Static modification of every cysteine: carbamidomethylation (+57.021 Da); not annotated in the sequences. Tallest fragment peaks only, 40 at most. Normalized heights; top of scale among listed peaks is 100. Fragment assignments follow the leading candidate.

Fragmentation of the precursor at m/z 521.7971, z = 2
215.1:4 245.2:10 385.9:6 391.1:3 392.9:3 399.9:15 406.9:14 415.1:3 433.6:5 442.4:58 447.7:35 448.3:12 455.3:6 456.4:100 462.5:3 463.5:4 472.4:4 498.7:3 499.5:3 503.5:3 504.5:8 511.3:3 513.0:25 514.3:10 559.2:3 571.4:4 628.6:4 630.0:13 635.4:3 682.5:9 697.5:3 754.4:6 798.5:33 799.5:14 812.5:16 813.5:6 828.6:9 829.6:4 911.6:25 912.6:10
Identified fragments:
y2 +LL 245.2
y5 +RNL 628.6
y7 +AE 828.6
b2 +VD 215.1
b5 +AER 571.4
b7 +NL 798.5
b7 2+ 399.9
b8 +L 911.6
b8 2+ 456.4
y4-NH3 455.3
precursor-H2O 2+ 513.0
b7 iso1 799.5
y7 iso1 829.6
b8 iso1 912.6
Best candidate: VDAERNLLL [98%]
Mods: none
Formula: C45H79N13O15
Calculated monoisotopic mass: 1041.5819 Da
Mass error: -2.1 ppm
Explained intensity: 52%
Cleavages seen: 5 of 8
Taxon: Bacillus subtilis
Peptide ends: one end was not made by the enzyme
Order not fixed by the main ion series: V1-D2, A3-E4, N6-L7

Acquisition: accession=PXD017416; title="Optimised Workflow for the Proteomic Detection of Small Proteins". The sample was taken from Bacillus subtilis subsp. subtilis str. 168. The sample: strain: 168 trp+; material: cells (intracellular proteins); extract: Lys-C digest; method: LTQ Orbitrap Elite, CID. Tandem mass spectra were obtained by CID. Fragment m/z values are accurate only to about 0.5.